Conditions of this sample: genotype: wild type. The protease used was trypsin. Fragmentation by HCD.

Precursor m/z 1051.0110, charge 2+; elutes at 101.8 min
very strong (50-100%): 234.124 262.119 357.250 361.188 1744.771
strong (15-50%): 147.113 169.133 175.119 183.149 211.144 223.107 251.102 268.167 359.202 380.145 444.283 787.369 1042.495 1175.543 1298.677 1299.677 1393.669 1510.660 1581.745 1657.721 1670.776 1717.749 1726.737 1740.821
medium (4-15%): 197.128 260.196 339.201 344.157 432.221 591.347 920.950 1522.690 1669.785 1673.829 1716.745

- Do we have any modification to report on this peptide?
  Modified: yes (carbamidomethylation on C8).

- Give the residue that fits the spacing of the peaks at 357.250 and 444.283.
  The spacing comes out at 87.033. That corresponds to serine (S), residue mass 87.032.

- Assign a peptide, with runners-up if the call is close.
  NFVAFEVC(cam)REEEFSPLK
Confidence: 0.99

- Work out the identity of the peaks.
  147.113 = y1+; 260.196 = y2+; 357.250 = y3+; 444.283 = y4+; 591.347 = y5+; 1393.669 = y11+; 1669.785 = y13+; 1740.821 = y14+; 262.119 = b2+; 361.188 = b3+; 432.221 = b4+; 1510.660 = b12+; 1657.721 = b13+; 1744.771 = b14+; 344.157 = b3-NH3+; 1726.737 = b14-H2O+; 234.124 = a2+; 1042.495 = precursor-NH3++; 183.149 = PL-CO internal; 211.144 = PL internal; 1670.776 = y13+ isotope

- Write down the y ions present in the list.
  y1, y2, y3, y4, y5, y11, y13 and y14.